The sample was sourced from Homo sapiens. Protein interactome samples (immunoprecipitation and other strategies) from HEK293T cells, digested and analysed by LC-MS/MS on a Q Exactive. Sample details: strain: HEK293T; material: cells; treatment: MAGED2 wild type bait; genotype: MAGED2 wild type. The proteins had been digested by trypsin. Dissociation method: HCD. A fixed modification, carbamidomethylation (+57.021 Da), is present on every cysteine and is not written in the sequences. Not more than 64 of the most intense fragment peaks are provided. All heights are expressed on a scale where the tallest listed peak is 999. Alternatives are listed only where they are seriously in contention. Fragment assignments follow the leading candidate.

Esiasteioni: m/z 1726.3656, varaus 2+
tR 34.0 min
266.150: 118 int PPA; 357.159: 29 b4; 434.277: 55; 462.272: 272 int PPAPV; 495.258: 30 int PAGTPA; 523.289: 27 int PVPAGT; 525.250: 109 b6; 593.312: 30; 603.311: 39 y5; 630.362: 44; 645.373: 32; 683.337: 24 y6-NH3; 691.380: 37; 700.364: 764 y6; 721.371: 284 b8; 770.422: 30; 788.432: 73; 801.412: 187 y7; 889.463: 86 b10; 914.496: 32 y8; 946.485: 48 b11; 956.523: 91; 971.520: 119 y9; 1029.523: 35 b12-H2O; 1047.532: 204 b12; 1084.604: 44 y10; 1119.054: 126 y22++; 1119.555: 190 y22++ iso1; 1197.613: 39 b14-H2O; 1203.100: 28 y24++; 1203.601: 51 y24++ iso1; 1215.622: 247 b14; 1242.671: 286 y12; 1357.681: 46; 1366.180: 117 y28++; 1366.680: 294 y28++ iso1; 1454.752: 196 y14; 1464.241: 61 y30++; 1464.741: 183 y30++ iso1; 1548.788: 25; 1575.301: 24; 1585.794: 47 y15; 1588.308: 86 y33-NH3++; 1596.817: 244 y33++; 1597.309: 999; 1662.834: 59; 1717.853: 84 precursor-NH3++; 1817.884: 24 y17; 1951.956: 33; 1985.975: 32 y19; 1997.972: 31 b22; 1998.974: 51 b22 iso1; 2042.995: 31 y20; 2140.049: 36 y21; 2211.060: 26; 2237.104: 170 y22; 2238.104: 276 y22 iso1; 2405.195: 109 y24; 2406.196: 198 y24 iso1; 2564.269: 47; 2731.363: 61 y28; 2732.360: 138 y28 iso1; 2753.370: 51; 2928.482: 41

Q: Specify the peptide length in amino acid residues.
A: 36 residues.

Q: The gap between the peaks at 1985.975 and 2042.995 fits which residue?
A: A gap of 57.020 fits glycine (G), residue mass 57.021.

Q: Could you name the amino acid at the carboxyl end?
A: Residue: arginine (R).

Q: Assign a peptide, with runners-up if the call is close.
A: GAMPPAPVPAGTPAPPGPATMMPDGTLGLTPPTTER, 0.99

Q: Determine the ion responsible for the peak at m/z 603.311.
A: The signal at m/z 603.311 is annotated y5: the last 5 residues (PTTER), charge 1+.

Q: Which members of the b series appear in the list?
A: b4, b6, b8, b10, b11, b12, b14 and b22.

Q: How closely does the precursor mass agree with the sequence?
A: Error in ppm: +5.2 (calculated m/z 1726.3566).